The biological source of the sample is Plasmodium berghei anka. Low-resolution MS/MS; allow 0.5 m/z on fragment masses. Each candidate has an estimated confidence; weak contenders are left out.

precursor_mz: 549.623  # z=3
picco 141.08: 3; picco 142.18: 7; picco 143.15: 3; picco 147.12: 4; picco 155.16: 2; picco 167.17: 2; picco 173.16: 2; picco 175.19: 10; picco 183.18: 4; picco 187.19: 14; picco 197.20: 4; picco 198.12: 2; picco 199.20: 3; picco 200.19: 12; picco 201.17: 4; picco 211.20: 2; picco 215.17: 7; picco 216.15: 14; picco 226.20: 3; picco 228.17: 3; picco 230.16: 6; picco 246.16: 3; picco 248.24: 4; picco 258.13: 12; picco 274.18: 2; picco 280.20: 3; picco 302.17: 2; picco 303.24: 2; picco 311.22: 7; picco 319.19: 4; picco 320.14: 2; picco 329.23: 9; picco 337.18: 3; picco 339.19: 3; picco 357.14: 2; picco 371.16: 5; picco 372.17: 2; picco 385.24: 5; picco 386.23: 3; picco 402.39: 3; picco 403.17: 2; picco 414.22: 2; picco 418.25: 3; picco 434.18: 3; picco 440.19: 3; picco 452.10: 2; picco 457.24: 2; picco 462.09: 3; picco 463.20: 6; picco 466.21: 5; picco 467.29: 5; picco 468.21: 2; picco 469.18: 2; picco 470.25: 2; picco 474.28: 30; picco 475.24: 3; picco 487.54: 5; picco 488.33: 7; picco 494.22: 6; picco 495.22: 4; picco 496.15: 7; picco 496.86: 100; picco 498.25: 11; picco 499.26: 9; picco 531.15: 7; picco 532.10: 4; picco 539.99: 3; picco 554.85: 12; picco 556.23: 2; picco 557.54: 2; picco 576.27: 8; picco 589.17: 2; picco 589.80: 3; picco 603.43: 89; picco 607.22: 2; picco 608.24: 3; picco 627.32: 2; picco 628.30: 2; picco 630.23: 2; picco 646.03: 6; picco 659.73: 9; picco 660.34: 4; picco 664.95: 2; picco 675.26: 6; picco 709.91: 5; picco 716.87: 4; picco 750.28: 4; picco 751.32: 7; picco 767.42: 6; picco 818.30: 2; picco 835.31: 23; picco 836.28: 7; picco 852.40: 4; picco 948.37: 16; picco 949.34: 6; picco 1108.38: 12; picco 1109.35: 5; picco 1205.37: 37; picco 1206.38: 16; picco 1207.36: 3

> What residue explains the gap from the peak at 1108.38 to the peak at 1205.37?
The residue mass of proline (P) is 97.05, which matches the gap of 96.99.

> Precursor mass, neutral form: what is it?
The calculation (m/z − 1.00728) × 3 returns 1645.847 Da.

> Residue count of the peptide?
A total of 13 residues.

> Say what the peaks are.
175.19 y1, 187.19 a2, 215.17 b2, 329.23 b3, 463.20 y3, 554.85 y8++, 576.27 y4, 603.43 y9++, 659.73 y10++, 675.26 y5, 835.31 y6, 836.28 y6 isotope, 948.37 y7, 949.34 y7 isotope, 1108.38 y8, 1109.35 y8 isotope, 1205.37 y9, 1206.38 y9 isotope

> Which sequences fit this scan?
* ITNLPC(cam)IC(cam)VLC(cam)KR, probability 99%

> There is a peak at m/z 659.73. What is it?
Ion y10++ is the peak at m/z 659.73: the last 10 residues (LPCICVLCKR), charge 2+.

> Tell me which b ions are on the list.
b2 and b3.